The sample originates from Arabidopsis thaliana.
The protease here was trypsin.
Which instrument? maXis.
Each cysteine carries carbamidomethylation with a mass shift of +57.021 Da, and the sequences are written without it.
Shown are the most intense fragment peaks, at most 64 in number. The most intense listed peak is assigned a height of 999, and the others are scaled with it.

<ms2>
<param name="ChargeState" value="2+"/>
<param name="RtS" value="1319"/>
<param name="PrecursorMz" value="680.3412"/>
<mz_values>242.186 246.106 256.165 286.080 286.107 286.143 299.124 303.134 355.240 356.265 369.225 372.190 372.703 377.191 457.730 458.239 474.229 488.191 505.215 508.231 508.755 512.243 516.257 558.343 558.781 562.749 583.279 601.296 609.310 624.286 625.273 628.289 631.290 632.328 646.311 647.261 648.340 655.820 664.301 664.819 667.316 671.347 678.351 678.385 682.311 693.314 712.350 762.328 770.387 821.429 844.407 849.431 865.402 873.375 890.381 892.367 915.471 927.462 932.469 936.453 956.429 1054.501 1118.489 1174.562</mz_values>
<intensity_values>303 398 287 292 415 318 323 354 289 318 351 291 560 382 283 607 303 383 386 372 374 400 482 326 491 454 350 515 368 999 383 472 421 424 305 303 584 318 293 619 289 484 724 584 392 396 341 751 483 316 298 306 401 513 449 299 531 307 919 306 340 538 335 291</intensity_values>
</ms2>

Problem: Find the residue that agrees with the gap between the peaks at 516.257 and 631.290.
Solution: The spacing of 115.033 matches aspartate (D), whose residue mass is 115.027.

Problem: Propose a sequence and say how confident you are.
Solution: KIVEQMDM(+15.99)PPR
Estimated confidence: 99%

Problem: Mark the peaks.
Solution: {"369.225": "y3", "516.257": "y4", "631.290": "y5", "762.328": "y6", "890.381": "y7", "1118.489": "y9", "242.186": "b2", "844.407": "b7", "873.375": "y7-NH3", "1054.501": "y9-CH4SO", "927.462": "b8-CH4SO", "648.340": "p-CH4SO++", "671.347": "p-H2O++"}

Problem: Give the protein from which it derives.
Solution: DEAD-box ATP-dependent RNA helicase 37 (RH37, Q84W89), residues 334 to 344 (other genes whose proteins hold it: 4).

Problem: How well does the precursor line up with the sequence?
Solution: Calculation gives m/z 680.3416, hence an error of -0.6 ppm.